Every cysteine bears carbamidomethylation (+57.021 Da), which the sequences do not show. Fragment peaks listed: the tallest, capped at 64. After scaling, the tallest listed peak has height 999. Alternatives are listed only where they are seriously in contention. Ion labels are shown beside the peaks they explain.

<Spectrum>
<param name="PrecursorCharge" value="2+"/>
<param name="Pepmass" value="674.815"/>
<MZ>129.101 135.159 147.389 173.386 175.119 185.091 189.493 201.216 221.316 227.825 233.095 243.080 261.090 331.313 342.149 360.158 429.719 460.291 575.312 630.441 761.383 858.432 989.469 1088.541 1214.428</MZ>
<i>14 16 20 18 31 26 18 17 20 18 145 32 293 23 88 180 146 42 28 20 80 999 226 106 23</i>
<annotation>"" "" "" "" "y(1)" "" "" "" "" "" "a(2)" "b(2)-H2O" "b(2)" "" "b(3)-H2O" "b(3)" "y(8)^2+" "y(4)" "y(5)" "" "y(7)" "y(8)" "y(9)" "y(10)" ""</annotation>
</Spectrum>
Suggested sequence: EMVMPGEDATLR, 99%
Mods: none
Molecular formula: C55H93N15O20S2
Matched intensity: 91%
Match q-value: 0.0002
Species: Trichoplusia ni
Neutral mass: 1347.615 Da

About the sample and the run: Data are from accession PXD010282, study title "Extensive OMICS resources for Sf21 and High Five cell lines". The study covers Spodoptera frugiperda and Trichoplusia ni. Proteogenomic resource study building genome assemblies and gene predictions for the insect cell lines Sf21 (Spodoptera frugiperda) and High Five (Trichoplusia ni). Deep proteomes of each cell line were acquired to validate predicted genes; there is no experimental treatment. Recorded for this sample: strain: High Five; material: cells; extract: tryptic peptides, high pH reversed-phase prefractionated; method: MaxQuant Andromeda peak list, HCD FTMS. Protein cleavage by trypsin. The software merged each recognised isotope cluster into one peak at charge 1.